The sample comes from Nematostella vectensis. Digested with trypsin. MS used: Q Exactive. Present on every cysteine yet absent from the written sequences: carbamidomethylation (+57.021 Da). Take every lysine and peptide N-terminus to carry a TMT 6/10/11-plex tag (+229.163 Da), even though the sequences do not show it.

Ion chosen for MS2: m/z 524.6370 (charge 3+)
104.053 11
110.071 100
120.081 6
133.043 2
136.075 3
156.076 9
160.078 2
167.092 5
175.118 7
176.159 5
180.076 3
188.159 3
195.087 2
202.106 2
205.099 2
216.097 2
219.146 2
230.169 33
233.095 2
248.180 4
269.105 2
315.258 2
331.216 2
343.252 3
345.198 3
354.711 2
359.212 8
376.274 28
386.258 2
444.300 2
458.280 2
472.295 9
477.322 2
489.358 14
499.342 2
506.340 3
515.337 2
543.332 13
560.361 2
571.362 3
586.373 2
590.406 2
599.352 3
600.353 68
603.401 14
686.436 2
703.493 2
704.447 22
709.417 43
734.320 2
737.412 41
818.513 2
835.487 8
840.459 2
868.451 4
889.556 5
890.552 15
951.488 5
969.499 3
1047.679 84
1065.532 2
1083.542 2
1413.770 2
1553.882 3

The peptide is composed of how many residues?
It contains 10 residues.

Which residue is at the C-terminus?
Residue: lysine (K).

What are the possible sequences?
ELAGHMTNLK, probability 0.99

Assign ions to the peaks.
- H immonium, 110.071
- b4, 600.353
- a5, 709.417
- b5, 737.412
- cleaved tag, 230.169
- y1, 376.274
- y4, 704.447
- y3, 603.401
- y2, 489.358
- b3, 543.332
- M immonium, 104.053
- b2, 472.295
- b1, 359.212
- y5, 835.487
- internal GH-CO, 167.092
- b7-H2O, 951.488
- b6, 868.451
- b7, 969.499
- a2, 444.300
- y3-NH3, 586.373
- a3, 515.337
- internal HM, 269.105
- internal GH, 195.087
- a6, 840.459
- b8, 1083.542
- b8-H2O, 1065.532
- internal MT-CO, 205.099
- internal MT, 233.095
- a1, 331.216
- internal TN, 216.097
- y4-H2O, 686.436

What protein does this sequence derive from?
Ferritin (NEMVEDRAFT_v1g175347, A7SXI8), residues 145 to 154; the same sequence is also encoded elsewhere (other genes: 1).

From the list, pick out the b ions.
b1, b2, b3, b4, b5, b6, b7 and b8.